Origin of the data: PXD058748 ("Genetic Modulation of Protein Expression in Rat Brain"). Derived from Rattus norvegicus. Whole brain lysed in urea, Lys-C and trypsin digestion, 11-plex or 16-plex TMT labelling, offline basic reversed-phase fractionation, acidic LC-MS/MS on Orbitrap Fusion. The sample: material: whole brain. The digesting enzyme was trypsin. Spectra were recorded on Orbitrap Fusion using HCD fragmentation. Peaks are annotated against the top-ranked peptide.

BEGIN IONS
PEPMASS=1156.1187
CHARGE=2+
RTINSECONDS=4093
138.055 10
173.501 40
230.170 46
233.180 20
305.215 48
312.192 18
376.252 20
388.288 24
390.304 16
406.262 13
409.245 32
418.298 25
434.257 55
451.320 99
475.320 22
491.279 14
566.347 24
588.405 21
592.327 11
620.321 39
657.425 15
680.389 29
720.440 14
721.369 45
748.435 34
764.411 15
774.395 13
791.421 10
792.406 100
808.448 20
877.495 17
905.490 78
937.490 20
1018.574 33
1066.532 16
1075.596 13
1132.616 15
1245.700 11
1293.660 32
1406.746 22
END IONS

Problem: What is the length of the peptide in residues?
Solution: 16 residues.

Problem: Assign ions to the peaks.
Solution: intact tag (305.22) | a1 (406.26) | b1 (434.26) | y1 (451.32) | b2 (491.28) | y2 (566.35) | a3 (592.33) | b3 (620.32) | y3 (680.39) | b4 (721.37) | a5 (764.41) | b5-18 (774.40) | y4-17 (791.42) | b5 (792.41) | y4 (808.45) | a6 (877.50) | b6 (905.49) | y5 (937.49) | b7 (1018.57) | y6 (1066.53) | b8 (1075.60) | b9 (1132.62) | b10 (1245.70) | y9 (1293.66) | y10 (1406.75)

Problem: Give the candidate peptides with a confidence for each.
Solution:
* [+304.2071]-EGETAILGGIEEQNDK[+304.2071]: 99%

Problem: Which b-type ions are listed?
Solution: b1, b2, b3, b4, b5, b6, b7, b8, b9 and b10.

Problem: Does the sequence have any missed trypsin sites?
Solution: Zero.

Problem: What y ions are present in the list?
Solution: y1, y2, y3, y4, y5, y6, y9 and y10.

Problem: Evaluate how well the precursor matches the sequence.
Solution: The calculated m/z comes out at 1156.1173, for an error of +1.2 ppm.